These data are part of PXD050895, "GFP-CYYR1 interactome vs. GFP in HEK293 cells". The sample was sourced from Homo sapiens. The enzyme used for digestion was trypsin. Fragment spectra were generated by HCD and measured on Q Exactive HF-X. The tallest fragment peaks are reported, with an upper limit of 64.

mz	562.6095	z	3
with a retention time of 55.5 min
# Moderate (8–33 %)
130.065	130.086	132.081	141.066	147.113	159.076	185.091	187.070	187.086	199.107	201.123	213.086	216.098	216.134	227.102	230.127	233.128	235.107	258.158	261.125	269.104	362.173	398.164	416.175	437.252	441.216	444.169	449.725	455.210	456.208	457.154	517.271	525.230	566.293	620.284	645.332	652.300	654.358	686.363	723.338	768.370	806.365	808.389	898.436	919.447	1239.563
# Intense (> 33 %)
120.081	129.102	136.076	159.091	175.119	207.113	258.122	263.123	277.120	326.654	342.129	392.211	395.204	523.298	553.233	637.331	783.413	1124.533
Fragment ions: Imm-F at 120.081, Imm-Y at 136.076, a(2)+ at 159.076, y(1)+ at 175.119, b(2)+ at 187.070, y(4)+ at 517.271, y(5)+ at 645.332, y(6)+ at 808.389
Putative peptide: ADFSTKDIYQDLNR
Certainty: high
Could also be: none in contention
Mods: none; Calculated monoisotopic mass: 1684.8057 Da; Share of listed intensity explained: 13%; Bond coverage: 5 of 13; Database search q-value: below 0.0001; Stretches of unproven order: A1-D2, F3-I8, D11-N13
Likely interfering peptide: HMFHVAWVDPEDPYKGYR/4 at m/z 562.52, with b(2)+ at 269.104, y(3)+ at 395.204, b(3)+ at 416.175, y(4)+ at 523.298, b(4)+ at 553.233, b(5)+ at 652.300, y(5)+ at 686.363, b(6)+ at 723.338, y(6)+ at 783.413, y(7)+ at 898.436, y(9)+ at 1124.533, y(10)+ at 1239.563